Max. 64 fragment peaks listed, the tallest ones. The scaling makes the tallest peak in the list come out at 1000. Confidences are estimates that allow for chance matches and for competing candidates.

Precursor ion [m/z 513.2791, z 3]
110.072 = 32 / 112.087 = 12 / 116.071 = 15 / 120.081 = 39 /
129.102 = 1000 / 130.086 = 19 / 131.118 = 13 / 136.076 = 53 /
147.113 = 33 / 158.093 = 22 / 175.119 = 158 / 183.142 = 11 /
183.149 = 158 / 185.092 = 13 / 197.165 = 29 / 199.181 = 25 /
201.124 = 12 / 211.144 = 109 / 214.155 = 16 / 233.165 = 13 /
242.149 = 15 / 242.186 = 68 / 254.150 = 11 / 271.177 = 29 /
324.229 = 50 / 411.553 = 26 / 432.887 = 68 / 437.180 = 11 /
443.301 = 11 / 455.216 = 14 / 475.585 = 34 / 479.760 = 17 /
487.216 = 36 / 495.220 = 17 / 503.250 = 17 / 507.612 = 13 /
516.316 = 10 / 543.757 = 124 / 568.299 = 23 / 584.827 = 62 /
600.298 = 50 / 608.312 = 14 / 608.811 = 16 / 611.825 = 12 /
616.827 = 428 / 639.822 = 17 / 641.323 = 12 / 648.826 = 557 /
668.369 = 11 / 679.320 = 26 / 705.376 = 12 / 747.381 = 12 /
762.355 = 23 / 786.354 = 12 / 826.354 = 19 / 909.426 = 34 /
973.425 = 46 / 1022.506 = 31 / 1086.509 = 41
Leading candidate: IKPILFM[+15.9949]NKM[+15.9949]DR (0.99)
PTMs: oxidation on M7 and oxidation on M10 | Elemental formula: C68H116N18O18S2 | Mass error: -0.1 ppm | Backbone bonds with an ion: 9 of 11 | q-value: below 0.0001 | Protein: Eukaryotic translation elongation factor 2 (eEF2, P13060) | Position in protein: 155-166 | Organism: Drosophila melanogaster
Peak assignments: 648.826 = y10²⁺, 616.827 = y10-CH4SO²⁺, 175.119 = y1, 543.757 = y8²⁺, 432.887 = y10³⁺, 242.186 = b2, 324.229 = int PIL, 600.298 = y9²⁺, 973.425 = y7, 1086.509 = y8, 120.081 = immonium F, 487.216 = y7²⁺, 909.426 = y7-CH4SO, 475.585 = y11³⁺, 1022.506 = y8-CH4SO, 679.320 = y5, 762.355 = y6-CH4SO, 568.299 = y9-CH4SO²⁺, 158.093 = y1-NH3, 826.354 = y6, 639.822 = y10-H2O²⁺, 455.216 = y7-CH4SO²⁺, 112.087 = immonium R-NH3, 437.180 = y3

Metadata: Organism(s): Drosophila melanogaster. Sample conditions: strain: S2R+; material: cells; genotype: control knockdown (lacZ dsRNA). enzyme=trypsin. Setup: Q Exactive Plus, HCD.